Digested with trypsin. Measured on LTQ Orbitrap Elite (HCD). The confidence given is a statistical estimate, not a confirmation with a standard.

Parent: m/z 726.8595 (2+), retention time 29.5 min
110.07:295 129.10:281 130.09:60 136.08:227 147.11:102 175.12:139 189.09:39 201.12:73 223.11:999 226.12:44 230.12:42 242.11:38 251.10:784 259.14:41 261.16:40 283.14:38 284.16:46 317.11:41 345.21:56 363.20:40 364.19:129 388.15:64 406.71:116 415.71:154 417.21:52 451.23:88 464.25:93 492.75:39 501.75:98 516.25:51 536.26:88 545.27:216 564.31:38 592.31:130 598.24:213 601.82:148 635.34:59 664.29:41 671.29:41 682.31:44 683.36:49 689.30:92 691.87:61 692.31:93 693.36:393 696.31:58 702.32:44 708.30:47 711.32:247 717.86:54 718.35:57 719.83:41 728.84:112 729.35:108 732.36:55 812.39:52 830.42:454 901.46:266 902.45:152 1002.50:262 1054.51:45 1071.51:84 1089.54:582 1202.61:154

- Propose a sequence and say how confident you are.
  SYISTAHTQTSTR (confidence 99%)

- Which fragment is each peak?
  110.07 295 Imm-H
129.10 281 unknown
130.09 60 unknown
136.08 227 Imm-Y
147.11 102 unknown
175.12 139 y1+
189.09 39 int ST
201.12 73 int IS
223.11 999 a2+
226.12 44 unknown
230.12 42 int TQ
242.11 38 unknown
251.10 784 b2+
259.14 41 y2-NH3+
261.16 40 unknown
283.14 38 unknown
284.16 46 unknown
317.11 41 unknown
345.21 56 unknown
363.20 40 y3+
364.19 129 b3+
388.15 64 unknown
406.71 116 y7-H2O++
415.71 154 y7++
417.21 52 unknown
451.23 88 b4+
464.25 93 y4+
492.75 39 y9-H2O++
501.75 98 y9++
516.25 51 unknown
536.26 88 y10-H2O++
545.27 216 y10++
564.31 38 unknown
592.31 130 y5+
598.24 213 unknown
601.82 148 y11++
635.34 59 unknown
664.29 41 unknown
671.29 41 unknown
682.31 44 unknown
683.36 49 unknown
689.30 92 unknown
691.87 61 unknown
692.31 93 unknown
693.36 393 y6+
696.31 58 unknown
702.32 44 unknown
708.30 47 unknown
711.32 247 unknown
717.86 54 prec-H2O++
718.35 57 prec-NH3++
719.83 41 unknown
728.84 112 unknown
729.35 108 unknown
732.36 55 unknown
812.39 52 y7-H2O+
830.42 454 y7+
901.46 266 y8+
902.45 152 unknown
1002.50 262 y9+
1054.51 45 unknown
1071.51 84 y10-H2O+
1089.54 582 y10+
1202.61 154 y11+

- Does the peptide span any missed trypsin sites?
  The peptide contains none.

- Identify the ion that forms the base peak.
  m/z 223.11: a2+, the first 2 residues (SY), charge 1+, minus CO.

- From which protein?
  Sphinganine kinase (CAALFM_C101400CA, Q5A905), residues 374 to 386.